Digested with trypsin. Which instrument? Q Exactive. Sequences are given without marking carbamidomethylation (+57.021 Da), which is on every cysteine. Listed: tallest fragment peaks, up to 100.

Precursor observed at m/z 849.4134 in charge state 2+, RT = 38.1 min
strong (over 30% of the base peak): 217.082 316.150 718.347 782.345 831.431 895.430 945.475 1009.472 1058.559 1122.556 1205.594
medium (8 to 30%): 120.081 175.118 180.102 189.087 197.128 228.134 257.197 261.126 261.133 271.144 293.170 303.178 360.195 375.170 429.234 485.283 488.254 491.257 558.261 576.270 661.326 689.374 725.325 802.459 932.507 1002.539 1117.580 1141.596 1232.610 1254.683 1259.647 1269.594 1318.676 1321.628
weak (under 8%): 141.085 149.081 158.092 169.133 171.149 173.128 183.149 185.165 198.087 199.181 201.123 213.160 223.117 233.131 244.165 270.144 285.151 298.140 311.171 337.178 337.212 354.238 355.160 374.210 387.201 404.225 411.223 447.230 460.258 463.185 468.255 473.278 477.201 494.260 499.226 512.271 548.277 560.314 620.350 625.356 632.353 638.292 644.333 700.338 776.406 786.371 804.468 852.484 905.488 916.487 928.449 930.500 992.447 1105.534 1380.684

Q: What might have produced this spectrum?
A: SEVLM[Oxidation]LNIGSM[Oxidation]STGAR (secure, 99%)

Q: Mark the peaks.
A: 175.118 y1, 303.178 y3, 404.225 y4, 491.257 y5, 638.292 y6, 725.325 y7, 782.345 y8, 895.430 y9, 1009.472 y10, 1122.556 y11, 1269.594 y12, 217.082 b2, 316.150 b3, 429.234 b4, 576.270 b5, 916.487 b8, 158.092 y1-NH3, 387.201 y4-NH3, 661.326 y7-CH4SO, 718.347 y8-CH4SO, 831.431 y9-CH4SO, 945.475 y10-CH4SO, 992.447 y10-NH3, 1058.559 y11-CH4SO, 1105.534 y11-NH3, 1205.594 y12-CH4SO, 1318.676 y13-CH4SO, 298.140 b3-H2O, 411.223 b4-H2O, 512.271 b5-CH4SO, 558.261 b5-H2O, 625.356 b6-CH4SO, 786.371 b7-NH3, 852.484 b8-CH4SO, 189.087 a2, 548.277 a5, 185.165 VL-CO internal, 213.160 VL internal, 228.134 LN internal, 233.131 LM[Oxidation]-CO internal, 261.126 LM[Oxidation] internal, 360.195 VLM[Oxidation] internal, 374.210 LM[Oxidation]L internal, 375.170 M[Oxidation]LN internal, 473.278 VLM[Oxidation]L internal, 488.254 LM[Oxidation]LN internal

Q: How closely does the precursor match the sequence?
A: Theory gives m/z 849.4135; the error is then -0.1 ppm.

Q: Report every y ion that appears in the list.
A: y1, y3, y4, y5, y6, y7, y8, y9, y10, y11 and y12.